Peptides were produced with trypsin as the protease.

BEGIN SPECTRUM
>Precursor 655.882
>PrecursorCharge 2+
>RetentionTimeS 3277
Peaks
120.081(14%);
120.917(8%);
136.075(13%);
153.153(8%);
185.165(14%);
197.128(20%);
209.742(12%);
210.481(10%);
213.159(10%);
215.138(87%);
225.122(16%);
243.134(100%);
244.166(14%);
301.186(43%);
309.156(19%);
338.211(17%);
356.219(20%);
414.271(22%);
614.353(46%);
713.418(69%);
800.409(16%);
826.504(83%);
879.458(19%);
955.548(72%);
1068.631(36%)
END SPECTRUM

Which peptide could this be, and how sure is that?
ELLELVEALGPK [99%]

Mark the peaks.
243.134 -> b2+, 215.138 -> a2+, 826.504 -> y8+, 955.548 -> y9+, 713.418 -> y7+, 614.353 -> y6+, 301.186 -> y3+, 1068.631 -> y10+, 414.271 -> y4+, 356.219 -> b3+, 338.211 -> b3-H2O+, 225.122 -> b2-H2O+, 244.166 -> y2+, 185.165 -> internal LV-CO, 213.159 -> internal LV

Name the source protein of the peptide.
Orotidine 5'-phosphate decarboxylase (URA3, P03962), residues 43 to 54.

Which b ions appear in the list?
b2 and b3.

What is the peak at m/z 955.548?
m/z 955.548, ion y9+, the last 9 residues (ELVEALGPK), charge 1+.

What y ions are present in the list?
y2, y3, y4, y6, y7, y8, y9 and y10.